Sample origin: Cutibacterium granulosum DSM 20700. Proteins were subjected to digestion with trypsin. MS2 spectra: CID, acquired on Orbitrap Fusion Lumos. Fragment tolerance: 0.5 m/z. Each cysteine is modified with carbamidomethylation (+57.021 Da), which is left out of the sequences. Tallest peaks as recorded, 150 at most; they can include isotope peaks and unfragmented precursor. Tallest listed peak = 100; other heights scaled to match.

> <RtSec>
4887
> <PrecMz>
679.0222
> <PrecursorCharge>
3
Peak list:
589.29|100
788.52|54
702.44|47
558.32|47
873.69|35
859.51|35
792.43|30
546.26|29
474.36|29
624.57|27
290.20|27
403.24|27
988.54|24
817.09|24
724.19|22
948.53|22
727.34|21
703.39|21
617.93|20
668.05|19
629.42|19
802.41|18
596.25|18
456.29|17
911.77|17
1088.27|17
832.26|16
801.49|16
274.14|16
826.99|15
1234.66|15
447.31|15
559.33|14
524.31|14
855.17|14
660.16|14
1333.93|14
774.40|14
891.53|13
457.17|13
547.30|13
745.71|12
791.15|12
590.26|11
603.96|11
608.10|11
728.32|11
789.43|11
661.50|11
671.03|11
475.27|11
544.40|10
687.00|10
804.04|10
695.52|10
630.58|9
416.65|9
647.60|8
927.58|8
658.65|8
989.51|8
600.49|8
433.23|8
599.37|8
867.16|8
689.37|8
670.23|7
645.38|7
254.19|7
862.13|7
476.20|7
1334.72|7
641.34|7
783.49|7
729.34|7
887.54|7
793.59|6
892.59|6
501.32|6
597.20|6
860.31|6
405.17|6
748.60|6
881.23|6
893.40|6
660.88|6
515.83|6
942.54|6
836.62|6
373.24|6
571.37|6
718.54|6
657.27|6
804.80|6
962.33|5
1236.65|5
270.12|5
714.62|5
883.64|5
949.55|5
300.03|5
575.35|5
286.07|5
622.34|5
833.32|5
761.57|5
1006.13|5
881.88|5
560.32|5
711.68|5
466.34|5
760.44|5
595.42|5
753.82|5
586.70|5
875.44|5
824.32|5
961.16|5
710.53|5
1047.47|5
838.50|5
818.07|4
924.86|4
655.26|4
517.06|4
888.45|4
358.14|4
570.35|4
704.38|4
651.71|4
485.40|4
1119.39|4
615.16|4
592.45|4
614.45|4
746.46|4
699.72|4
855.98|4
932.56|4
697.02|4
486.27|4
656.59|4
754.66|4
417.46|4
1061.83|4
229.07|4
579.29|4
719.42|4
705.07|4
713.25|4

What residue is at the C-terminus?
Arginine (R)

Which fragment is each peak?
y2 +DR: 290.20
y3 +L: 403.24
y4 +A: 474.36
y5 +D: 589.29
y6 +L: 702.44
y7 +V: 801.49
y8 +M[Oxidation]: 948.53
y9++ +V: 524.31
y11++ +AE: 624.57
y13++ +EL: 745.71
b4: 433.23
b5 +I: 546.26
b7 +EL: 788.52
b8 +A: 859.51
b9 +E: 988.54
b10++ +V: 544.40
b11 +M[Oxidation]: 1234.66
b11++: 617.93
b13++ +VL: 724.19
b15++ +DA: 817.09
b16++ +L: 873.69
y4-H2O: 456.29
y5-H2O: 571.37
y7-H2O: 783.49
y4 M+1: 475.27
b5 M+1: 547.30
y5 M+1: 590.26
y6 M+1: 703.39
b7 M+1: 789.43
y8 M+1: 949.55
b9 M+1: 989.51

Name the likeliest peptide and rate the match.
VADFIELAEVM[Oxidation]VLDALDR (99%)

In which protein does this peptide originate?
Succinate dehydrogenase (sdhA, A0A9X5LTU8), residues 573 to 590.

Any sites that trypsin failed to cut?
None present.